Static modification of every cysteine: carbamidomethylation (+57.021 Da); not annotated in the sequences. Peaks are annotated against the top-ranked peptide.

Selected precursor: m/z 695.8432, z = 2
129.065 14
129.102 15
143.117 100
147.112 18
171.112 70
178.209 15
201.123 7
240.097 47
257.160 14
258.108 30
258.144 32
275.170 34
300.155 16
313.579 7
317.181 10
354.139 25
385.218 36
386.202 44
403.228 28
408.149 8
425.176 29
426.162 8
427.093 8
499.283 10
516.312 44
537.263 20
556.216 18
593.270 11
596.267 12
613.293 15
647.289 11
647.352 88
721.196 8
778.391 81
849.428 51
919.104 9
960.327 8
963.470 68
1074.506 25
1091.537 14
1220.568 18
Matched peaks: y1 (147.11), y2 (275.17), y3 (403.23), y4 (516.31), y5 (647.35), y6 (778.39), y7 (849.43), y8 (963.47), y9 (1091.54), y10 (1220.57), b2 (171.11), b3 (300.16), b6 (613.29), y1-H2O (129.10), y2-H2O (257.16), y2-NH3 (258.14), y3-H2O (385.22), y3-NH3 (386.20), y4-NH3 (499.28), y9-NH3 (1074.51), b6-NH3 (596.27), a2 (143.12), int. EQ-H2O (240.10), int. EQ (258.11)
Peptide: AVEQNAMMLQQK (firm, 99%)
Modifications: none
Monoisotopic mass: 1389.6745 Da
Backbone bonds with an ion: 10 of 11
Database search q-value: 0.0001
Protein match: 35 kDa protein (MSMEG_2695, A0QVU2)
Location: 136-147
Species: Mycolicibacterium smegmatis
Residues whose order the peaks leave open: A1-V2

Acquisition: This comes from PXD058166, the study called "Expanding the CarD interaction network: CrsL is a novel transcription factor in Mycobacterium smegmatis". Sample organism: Mycolicibacterium smegmatis. Conditions of this sample: material: cells; genotype: ApeB-FLAG; treatment: anhydrotetracycline induction; dose: 10 ng/mL anhydrotetracycline; time: stationary phase (24 h); medium: Middlebrook 7H9 with 0.2% glycerol and 0.05% Tween 80; extract: anti-FLAG immunoprecipitation eluate. The enzyme used for digestion was trypsin. Acquisition: HCD on Orbitrap Fusion Lumos.